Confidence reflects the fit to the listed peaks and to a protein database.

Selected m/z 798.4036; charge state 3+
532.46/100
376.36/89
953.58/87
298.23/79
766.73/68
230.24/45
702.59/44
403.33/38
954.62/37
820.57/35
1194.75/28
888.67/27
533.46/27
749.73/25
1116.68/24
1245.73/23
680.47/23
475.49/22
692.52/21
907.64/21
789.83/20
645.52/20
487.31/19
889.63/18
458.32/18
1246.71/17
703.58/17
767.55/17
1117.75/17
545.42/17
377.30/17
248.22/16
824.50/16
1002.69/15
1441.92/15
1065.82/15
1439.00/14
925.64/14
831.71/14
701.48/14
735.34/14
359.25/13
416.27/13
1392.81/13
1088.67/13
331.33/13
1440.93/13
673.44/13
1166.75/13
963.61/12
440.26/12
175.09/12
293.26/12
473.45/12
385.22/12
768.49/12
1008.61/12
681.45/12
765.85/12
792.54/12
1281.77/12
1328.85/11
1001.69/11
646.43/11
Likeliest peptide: [TMT6plex]-TGYESGEYEM[Oxidation]LGEGLGVK[TMT6plex] (prob. 99%)
PTMs: a TMT 6/10/11-plex tag on the N-terminus, oxidation on M10 and a TMT 6/10/11-plex tag on K18; Calculated mass: 2392.1874 Da; Precursor mass error: +0.7 ppm; Explained intensity: 49%; Backbone bonds with an ion: 14 of 17; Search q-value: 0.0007; From protein: Dynactin subunit 2 (DCTN2, Q13561); Location: 79-96
Marked peaks:
331.33: b1
376.36: y1
377.30: y1 iso1
475.49: y2
532.46: y3
533.46: y3 iso1
645.52: y4
680.47: b4
681.45: b4 iso1
702.59: y5
703.58: y5 iso1
792.54: parent-H2O+++
824.50: b6
831.71: y6
888.67: y7
889.63: y7 iso1
953.58: b7
954.62: b7 iso1
1001.69: y8
1088.67: a8
1116.68: b8
1117.75: b8 iso1
1245.73: b9
1246.71: b9 iso1
1392.81: b10
1440.93: y11

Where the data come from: Source organism: Homo sapiens. Digestion protease: trypsin. MS2 spectra: HCD, acquired on Orbitrap Fusion. Low-resolution MS/MS; allow 0.5 m/z on fragment masses.